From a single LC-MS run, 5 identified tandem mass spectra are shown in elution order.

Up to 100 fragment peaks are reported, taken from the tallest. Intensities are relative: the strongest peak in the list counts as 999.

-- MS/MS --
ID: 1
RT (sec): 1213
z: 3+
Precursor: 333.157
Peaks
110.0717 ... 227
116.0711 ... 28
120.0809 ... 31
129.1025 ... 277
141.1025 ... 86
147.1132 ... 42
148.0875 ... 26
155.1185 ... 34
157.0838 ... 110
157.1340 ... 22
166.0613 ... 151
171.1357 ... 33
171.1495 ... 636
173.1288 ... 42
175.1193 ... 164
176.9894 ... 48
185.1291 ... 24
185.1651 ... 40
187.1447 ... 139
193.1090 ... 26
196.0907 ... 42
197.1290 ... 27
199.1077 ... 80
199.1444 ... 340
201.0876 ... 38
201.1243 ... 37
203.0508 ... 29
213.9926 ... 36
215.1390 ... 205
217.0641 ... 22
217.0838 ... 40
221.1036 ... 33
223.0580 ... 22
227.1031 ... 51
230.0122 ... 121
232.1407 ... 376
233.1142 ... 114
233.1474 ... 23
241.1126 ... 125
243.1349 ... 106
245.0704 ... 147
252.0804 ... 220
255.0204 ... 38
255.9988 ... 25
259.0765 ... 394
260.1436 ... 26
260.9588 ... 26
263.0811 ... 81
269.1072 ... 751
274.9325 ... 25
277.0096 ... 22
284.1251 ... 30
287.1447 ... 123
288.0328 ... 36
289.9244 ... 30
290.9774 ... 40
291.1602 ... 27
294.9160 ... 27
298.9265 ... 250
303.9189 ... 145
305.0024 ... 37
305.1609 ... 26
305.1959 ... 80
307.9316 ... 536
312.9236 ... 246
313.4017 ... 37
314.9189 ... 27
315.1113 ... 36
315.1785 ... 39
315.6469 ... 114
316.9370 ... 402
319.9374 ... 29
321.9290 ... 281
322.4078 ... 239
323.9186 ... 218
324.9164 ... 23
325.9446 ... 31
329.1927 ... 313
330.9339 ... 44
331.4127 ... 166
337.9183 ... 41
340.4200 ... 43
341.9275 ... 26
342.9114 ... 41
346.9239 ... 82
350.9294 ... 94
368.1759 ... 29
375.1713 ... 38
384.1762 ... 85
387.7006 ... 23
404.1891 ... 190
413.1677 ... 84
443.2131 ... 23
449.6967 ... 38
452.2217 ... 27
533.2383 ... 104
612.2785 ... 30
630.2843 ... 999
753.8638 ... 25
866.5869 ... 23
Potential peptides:
1. VMHPEGN[Deamidated]GR | very high
Labelled peaks:
630.28: y6
232.14: y2
110.07: immonium H
404.19: y4
175.12: y1
315.65: y6²⁺
384.18: y7²⁺
449.70: y8²⁺
375.17: y7-H2O²⁺
284.13: int(PEG)
612.28: y6-H2O
368.18: b3

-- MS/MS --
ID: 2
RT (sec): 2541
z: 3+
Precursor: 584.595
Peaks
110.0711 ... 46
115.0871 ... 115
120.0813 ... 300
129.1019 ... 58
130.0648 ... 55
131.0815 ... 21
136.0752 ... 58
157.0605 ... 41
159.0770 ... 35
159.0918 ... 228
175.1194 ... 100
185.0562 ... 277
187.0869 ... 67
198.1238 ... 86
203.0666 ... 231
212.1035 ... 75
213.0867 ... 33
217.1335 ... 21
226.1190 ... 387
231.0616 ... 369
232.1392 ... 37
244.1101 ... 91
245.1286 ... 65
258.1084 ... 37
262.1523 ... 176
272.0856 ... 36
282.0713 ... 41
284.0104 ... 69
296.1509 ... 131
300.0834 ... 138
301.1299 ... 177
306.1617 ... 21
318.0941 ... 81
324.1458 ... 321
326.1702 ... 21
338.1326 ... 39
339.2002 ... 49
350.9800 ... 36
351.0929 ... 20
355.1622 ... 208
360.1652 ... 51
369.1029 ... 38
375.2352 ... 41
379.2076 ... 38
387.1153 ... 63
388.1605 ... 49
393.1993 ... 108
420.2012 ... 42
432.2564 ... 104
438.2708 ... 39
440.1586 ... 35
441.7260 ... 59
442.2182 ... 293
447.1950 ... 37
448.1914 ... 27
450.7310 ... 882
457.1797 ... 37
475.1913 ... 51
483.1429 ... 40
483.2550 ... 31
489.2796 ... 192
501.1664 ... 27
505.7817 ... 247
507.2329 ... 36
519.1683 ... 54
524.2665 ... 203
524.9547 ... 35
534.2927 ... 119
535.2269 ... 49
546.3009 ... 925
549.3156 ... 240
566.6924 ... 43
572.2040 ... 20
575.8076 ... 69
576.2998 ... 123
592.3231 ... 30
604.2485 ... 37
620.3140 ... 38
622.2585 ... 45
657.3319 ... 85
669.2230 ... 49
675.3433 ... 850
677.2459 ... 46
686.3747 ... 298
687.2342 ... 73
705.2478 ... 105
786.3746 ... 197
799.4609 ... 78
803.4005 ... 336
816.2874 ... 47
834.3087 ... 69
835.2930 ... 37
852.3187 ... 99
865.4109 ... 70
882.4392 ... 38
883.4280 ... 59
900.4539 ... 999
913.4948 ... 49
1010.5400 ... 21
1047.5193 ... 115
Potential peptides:
1. DDSSGGWFPQEGGGISR | very high
Labelled peaks:
900.45: y9
546.30: y6
450.73: y9²⁺
675.34: y7
226.12: int(PQ)
231.06: b2
803.40: y8
120.08: immonium F
442.22: y9-NH3²⁺
203.07: a2
159.09: immonium W
355.16: int(PQE)
524.27: y10²⁺
786.37: y8-NH3
489.28: y5
301.13: int(GGW)
262.15: y2
300.08: b3-H2O
1047.52: y10
393.20: y8-H2O²⁺
705.25: b7
432.26: y4
175.12: y1
852.32: b8
244.11: int(GW)
198.12: int(PQ-CO)
657.33: y7-H2O
318.09: b3
687.23: b7-H2O
834.31: b8-H2O
245.13: int(FP)
387.12: b4-H2O
441.73: y9-H2O²⁺
883.43: y9-NH3
519.17: b6
388.16: int(SGGW)
375.24: y3
882.44: y9-H2O
258.11: int(QE)
217.13: int(FP-CO)

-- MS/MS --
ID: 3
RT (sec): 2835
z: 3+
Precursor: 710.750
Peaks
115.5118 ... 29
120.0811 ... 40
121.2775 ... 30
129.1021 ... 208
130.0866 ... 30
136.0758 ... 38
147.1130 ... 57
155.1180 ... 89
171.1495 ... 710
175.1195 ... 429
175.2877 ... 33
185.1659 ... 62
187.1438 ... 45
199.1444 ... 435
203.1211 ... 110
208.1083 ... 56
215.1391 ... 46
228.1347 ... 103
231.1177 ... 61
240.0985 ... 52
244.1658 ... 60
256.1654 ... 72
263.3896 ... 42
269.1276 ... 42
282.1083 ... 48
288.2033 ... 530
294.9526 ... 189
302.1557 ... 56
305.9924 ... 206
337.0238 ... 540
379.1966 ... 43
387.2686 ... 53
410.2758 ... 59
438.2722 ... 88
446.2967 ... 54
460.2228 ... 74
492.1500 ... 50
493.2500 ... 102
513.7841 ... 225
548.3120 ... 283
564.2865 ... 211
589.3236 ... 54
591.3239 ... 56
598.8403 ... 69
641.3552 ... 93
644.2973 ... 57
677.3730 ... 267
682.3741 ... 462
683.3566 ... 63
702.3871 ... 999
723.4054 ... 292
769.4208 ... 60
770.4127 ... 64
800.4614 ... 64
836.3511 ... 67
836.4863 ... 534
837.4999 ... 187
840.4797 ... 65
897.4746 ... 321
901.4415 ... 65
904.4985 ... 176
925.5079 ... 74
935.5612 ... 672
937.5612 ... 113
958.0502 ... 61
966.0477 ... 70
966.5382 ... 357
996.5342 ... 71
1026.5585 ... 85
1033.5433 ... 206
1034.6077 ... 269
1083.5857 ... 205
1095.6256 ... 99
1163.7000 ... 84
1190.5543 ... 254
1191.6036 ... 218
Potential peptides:
1. VVGVKLQDQQVVINYSIVK as its M+1 isotope | high
2. VVGVKLQ[Deamidated]DQQVVINYSIVK | very low
Labelled peaks, taking the likeliest candidate:
171.15: a2
935.56: y8
836.49: y7
199.14: b2
723.41: y6
548.31: b10²⁺
129.10: y1-H2O
1095.63: b10
256.17: b3
966.05: y17²⁺
147.11: y1
589.32: b11-NH3²⁺
446.30: y4
215.14: y4-NH3²⁺
136.08: immonium Y
130.09: y1-NH3

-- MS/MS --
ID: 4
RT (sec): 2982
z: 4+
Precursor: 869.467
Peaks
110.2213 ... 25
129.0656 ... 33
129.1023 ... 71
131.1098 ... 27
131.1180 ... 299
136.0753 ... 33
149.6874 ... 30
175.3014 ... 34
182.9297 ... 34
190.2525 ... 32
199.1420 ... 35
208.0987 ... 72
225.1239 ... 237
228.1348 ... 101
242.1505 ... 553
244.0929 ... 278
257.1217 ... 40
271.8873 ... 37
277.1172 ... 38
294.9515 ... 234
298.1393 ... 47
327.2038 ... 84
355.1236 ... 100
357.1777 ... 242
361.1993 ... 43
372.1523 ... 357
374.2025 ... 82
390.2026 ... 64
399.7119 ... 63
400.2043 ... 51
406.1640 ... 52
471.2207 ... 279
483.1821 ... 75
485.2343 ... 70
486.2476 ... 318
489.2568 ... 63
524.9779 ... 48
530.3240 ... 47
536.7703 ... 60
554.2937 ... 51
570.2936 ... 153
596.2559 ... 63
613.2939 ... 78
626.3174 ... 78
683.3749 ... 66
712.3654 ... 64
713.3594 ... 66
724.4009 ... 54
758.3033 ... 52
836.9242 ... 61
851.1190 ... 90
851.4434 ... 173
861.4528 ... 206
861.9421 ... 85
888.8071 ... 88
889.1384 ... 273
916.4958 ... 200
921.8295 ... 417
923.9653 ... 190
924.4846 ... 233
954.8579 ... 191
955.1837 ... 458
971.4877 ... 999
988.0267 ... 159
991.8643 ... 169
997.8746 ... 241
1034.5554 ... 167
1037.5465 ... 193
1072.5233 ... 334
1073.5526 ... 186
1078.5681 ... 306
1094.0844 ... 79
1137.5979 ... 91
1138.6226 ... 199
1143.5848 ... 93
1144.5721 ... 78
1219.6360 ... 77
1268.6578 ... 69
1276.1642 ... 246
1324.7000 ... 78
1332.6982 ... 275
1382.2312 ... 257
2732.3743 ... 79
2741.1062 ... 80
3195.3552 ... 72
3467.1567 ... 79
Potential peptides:
1. LQDQQVVINYSIVKGLKYNQATPTFHQWR | very high
Labelled peaks:
971.49: y7
242.15: b2
921.83: y23³⁺
372.15: int(QDQ)
1072.52: y8
486.25: y7²⁺
1078.57: y27³⁺
471.22: int(DQQV)
244.09: int(QD)
1332.70: y22²⁺
889.14: y22³⁺ 13C
1382.23: y23²⁺
1276.16: y21²⁺
357.18: b3
225.12: b2-NH3
1037.55: y17²⁺
954.86: y24³⁺
923.97: y15²⁺
988.03: y16²⁺
228.13: int(QV)
1143.58: y9
1137.60: y19²⁺
851.12: y21³⁺
888.81: y22³⁺
327.20: int(QVV)
1094.08: y18²⁺
626.32: y4
613.29: b5
485.23: b4
712.37: b6
489.26: y3
536.77: y8²⁺
361.20: y2
136.08: immonium Y

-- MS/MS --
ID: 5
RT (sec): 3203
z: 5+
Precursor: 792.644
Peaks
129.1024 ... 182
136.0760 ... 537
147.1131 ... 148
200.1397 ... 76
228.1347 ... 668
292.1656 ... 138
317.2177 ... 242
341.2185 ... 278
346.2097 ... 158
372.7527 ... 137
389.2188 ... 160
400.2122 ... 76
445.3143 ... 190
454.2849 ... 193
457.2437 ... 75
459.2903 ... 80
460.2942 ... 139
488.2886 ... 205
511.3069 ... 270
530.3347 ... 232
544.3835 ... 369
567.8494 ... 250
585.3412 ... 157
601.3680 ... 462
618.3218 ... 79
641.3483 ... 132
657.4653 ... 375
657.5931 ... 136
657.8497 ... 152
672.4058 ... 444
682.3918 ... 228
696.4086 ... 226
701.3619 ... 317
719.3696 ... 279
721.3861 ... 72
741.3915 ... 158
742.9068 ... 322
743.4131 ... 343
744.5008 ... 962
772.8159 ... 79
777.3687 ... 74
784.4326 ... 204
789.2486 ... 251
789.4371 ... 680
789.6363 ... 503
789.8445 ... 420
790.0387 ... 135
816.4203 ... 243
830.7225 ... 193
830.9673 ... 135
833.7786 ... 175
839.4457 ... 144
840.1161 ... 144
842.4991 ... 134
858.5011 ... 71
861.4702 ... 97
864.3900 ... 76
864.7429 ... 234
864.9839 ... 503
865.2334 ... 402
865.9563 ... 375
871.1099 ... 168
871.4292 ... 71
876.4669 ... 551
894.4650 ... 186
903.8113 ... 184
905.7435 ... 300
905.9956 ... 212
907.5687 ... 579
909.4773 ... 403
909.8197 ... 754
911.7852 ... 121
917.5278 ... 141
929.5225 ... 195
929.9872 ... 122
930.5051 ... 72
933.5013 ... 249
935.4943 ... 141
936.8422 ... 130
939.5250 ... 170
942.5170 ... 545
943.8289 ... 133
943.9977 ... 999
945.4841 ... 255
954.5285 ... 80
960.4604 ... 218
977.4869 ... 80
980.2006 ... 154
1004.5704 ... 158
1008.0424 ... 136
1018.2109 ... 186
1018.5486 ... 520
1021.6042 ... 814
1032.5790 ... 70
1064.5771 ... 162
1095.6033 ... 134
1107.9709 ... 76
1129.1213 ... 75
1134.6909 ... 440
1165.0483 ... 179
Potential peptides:
1. INIYHNTASNTFRVVGVKLQDQQVVINYSIVKGLK | very high
Labelled peaks:
944.00: b17²⁺
744.50: y7
1021.60: y9
909.82: b24³⁺ 13C
228.13: b2
907.57: y8
876.47: b23³⁺
942.52: b25³⁺
136.08: immonium Y
1018.55: b27³⁺ 13C
1134.69: y10
909.48: b24³⁺
657.47: y6
865.96: b15²⁺
544.38: y5
341.22: b3
511.31: y9²⁺
789.25: p-NH3⁵⁺
567.85: y10²⁺
816.42: b14²⁺
317.22: y3
454.28: y8²⁺
445.31: y4
1018.21: b27³⁺
894.47: b16²⁺
129.10: y1-H2O
833.78: b22³⁺
1064.58: b19²⁺
1004.57: y9-NH3
980.20: b26³⁺
147.11: y1
935.49: b17-NH3²⁺
372.75: y7²⁺
1008.04: b18²⁺
641.35: b5
200.14: a2

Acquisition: The origin of the sample is Homo sapiens. Proteins were digested with trypsin. Which fragmentation method? HCD.